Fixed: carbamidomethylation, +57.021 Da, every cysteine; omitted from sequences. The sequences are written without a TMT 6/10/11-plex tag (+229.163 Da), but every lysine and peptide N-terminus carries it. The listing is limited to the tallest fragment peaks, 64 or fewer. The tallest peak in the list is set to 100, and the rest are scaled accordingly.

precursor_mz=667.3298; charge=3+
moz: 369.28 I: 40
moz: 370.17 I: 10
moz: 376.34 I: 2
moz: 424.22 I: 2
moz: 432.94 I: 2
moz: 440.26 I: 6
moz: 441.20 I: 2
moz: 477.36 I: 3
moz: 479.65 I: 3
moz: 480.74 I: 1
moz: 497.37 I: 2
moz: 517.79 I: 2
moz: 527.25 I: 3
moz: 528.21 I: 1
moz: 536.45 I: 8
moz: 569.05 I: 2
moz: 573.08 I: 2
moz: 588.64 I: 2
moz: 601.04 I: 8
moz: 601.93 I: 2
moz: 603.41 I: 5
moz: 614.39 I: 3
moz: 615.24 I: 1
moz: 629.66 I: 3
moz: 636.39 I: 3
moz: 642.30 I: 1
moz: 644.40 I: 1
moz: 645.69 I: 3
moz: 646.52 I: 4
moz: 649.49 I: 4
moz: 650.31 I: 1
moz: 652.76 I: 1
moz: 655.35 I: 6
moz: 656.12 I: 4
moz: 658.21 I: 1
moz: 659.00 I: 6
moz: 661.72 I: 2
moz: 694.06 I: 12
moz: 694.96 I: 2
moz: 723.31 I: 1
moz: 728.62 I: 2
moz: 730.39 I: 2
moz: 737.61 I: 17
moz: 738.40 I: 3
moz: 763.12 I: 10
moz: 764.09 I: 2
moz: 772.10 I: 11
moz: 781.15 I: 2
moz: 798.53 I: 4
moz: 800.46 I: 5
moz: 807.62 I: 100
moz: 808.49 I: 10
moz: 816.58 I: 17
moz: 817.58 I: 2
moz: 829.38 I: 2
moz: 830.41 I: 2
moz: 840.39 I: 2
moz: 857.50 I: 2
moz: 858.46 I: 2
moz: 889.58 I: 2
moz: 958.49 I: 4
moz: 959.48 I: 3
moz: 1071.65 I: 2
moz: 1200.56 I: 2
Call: DQEQVELEGESSAPPR (90%)
PTMs: only the fixed ones
Molecular formula: C80[13C]4H135N22[15N]O33
Explained intensity: 66%
Bond coverage: 8 of 15
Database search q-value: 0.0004
From protein: DET1- and DDB1-associated protein 1 (DDA1, Q9BW61)
Residues: 73-88
Taxon: Homo sapiens
Measured neutral mass: 1998.968 Da
Order not shown by the fragments: D1-Q4, L7-E8, G9-E10, P14-R16
Peaks accounted for:
369.28 y3
370.17 y3 iso1
440.26 y4
441.20 y4 iso1
527.25 y5
528.21 y5 iso1
601.04 b8++
614.39 y6
615.24 y6 iso1
694.06 b10++
730.39 b4
737.61 b11++
772.10 b12-H2O++
800.46 y8
807.62 b13-H2O++
816.58 b13++
829.38 b5
958.49 b6
959.48 b6 iso1
1200.56 b8

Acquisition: The specimen is from Homo sapiens. The sample was digested using trypsin. The fragmentation method was CID, and the measurements were made on Orbitrap Fusion Lumos. Fragment m/z values are accurate only to about 0.5.